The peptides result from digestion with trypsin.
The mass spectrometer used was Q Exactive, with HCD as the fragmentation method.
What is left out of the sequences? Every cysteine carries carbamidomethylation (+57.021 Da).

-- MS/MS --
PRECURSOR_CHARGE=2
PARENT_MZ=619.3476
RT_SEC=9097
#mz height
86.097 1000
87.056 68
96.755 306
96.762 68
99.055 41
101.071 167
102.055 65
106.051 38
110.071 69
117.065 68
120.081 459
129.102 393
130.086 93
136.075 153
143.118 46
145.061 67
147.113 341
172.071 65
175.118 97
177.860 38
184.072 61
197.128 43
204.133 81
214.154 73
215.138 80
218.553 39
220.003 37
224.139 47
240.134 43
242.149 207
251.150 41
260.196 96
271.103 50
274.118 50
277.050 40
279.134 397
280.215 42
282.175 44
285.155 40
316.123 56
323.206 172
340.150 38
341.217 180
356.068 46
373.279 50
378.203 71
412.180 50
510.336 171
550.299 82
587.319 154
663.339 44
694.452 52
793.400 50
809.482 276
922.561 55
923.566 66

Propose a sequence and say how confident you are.
1. GSGNLDAIHLIK, firm

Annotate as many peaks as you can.
86.10 Imm-L/I
87.06 Imm-N
110.07 Imm-H
117.07 a2
129.10 y1-H2O
130.09 y1-NH3
145.06 b2
147.11 y1
184.07 b3-H2O
260.20 y2
285.16 int(GNL)
316.12 b4
373.28 y3
412.18 b5-NH3
510.34 y4
694.45 y6
809.48 y7
922.56 y8